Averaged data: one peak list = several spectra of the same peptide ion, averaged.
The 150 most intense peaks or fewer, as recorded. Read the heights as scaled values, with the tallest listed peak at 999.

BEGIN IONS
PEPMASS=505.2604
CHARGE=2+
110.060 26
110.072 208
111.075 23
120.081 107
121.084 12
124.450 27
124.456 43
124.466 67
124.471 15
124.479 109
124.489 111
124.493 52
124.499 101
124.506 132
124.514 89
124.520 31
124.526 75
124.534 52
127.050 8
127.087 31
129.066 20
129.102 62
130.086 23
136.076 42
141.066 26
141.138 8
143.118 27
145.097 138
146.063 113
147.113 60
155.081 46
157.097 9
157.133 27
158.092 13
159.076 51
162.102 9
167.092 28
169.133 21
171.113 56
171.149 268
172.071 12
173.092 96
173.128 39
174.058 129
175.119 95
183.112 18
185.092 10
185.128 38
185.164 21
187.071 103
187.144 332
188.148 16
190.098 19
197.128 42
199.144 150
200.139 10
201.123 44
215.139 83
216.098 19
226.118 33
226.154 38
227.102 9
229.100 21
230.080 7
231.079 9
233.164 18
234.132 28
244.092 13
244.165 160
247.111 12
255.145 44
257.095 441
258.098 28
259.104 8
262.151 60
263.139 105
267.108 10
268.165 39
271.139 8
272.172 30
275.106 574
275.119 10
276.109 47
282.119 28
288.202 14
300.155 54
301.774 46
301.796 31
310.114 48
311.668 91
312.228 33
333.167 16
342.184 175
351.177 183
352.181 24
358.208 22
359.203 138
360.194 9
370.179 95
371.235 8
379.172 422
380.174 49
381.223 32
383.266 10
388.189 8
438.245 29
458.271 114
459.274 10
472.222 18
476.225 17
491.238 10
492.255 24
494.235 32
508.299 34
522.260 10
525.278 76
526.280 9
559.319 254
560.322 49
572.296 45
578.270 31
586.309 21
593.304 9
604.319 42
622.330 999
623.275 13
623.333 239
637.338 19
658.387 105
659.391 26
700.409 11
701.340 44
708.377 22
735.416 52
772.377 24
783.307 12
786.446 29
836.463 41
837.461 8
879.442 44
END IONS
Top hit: (+42.01)-MTLPSGHPK
Confidence: 0.99
Elemental formula: C44H72N12O13S | Order not shown by the fragments: none
Annotated peaks: 110.072 is imm H, 111.075 is imm H iso1, 129.102 is y1-H2O, 130.086 is y1-NH3, 146.063 is a1, 147.113 is y1, 174.058 is b1, 226.154 is y2-H2O, 244.165 is y2, 247.111 is a2, 257.095 is b2-H2O, 258.098 is b2-H2O iso1, 259.104 is b2-H2O iso2, 263.139 is y5++, 275.106 is b2, 276.109 is b2 iso1, 282.119 is internal SGH, 311.668 is y6++, 359.203 is y7-H2O++, 360.194 is a3, 370.179 is b3-H2O, 379.172 is internal PSGH, 380.174 is internal PSGH iso1, 381.223 is y3, 388.189 is b3, 438.245 is y4, 476.225 is internal PSGHP, 525.278 is y5, 526.280 is y5 iso1, 604.319 is y6-H2O, 622.330 is y6, 623.333 is y6 iso1, 735.416 is y7, 836.463 is y8, 837.461 is y8 iso1

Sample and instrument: Organism of origin: Escherichia coli. These are HCD spectra.